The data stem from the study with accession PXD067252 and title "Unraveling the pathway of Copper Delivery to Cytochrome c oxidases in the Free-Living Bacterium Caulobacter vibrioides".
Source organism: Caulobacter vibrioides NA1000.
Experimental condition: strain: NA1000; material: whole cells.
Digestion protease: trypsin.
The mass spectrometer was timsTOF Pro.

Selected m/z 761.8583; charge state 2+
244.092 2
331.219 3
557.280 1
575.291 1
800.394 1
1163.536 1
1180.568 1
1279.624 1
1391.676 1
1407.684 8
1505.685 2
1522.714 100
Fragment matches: 331.219 (y2 +RR), 575.291 (y4 +ED), 1180.568 (y9), 1279.624 (y10 +V), 1407.684 (y11 +Q), 244.092 (b2 +DQ), 557.280 (y4-H2O), 800.394 (y6-NH3), 1163.536 (y9-NH3), 1522.714 (prec)
ID: DQVAYELEEDRR, probability 0.90
Modified residues: none
Molecular formula: C63H99N19O25
Monoisotopic mass: 1521.7059 Da
Precursor mass error: -2.6 ppm
Share of listed intensity explained: 97%
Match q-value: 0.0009
Taxon: Caulobacter vibrioides
Neutral mass: 1521.702 Da
Specificity: one end was not made by the enzyme